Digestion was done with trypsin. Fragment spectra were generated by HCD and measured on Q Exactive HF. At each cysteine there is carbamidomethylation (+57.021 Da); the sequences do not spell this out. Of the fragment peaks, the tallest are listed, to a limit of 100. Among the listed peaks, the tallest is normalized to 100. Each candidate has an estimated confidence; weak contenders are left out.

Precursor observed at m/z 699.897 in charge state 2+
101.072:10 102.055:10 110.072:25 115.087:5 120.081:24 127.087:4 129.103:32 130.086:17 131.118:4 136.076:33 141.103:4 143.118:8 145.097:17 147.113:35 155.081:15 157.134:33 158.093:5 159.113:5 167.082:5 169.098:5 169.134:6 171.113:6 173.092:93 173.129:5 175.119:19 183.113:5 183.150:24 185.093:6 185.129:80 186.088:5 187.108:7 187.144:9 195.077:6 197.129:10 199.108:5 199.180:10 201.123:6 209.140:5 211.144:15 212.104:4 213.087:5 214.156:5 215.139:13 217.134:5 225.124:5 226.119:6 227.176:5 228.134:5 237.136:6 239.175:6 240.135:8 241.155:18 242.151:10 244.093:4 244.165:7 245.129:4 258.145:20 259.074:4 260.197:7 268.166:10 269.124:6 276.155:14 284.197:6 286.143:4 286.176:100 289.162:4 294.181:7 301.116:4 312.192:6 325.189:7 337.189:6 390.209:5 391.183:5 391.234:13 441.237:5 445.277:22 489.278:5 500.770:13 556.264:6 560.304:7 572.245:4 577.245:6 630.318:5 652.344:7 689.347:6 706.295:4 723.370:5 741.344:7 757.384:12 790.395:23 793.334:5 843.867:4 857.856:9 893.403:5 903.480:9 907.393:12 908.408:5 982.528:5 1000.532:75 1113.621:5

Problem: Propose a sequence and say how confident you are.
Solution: TALLPITEDGQLK
How sure: 99%
Runners-up: none in contention

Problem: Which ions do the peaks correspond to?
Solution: 101.07 = imm. Q; 102.06 = imm. E; 129.10 = y1-H2O+; 130.09 = y1-NH3+; 145.10 = a2+; 147.11 = y1+; 155.08 = b2-H2O+; 173.09 = b2+; 260.20 = y2+; 268.17 = b3-H2O+; 286.18 = b3+; 294.18 = internal-PIT-H2O; 301.12 = internal-DGQ; 312.19 = internal-PIT; 441.24 = internal-PITE; 445.28 = y4+; 500.77 = y9++; 556.26 = internal-PITED; 560.30 = y5+; 689.35 = y6+; 790.40 = y7+; 903.48 = y8+; 982.53 = y9-H2O+; 1000.53 = y9+; 1113.62 = y10+

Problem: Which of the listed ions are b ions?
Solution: b2 and b3.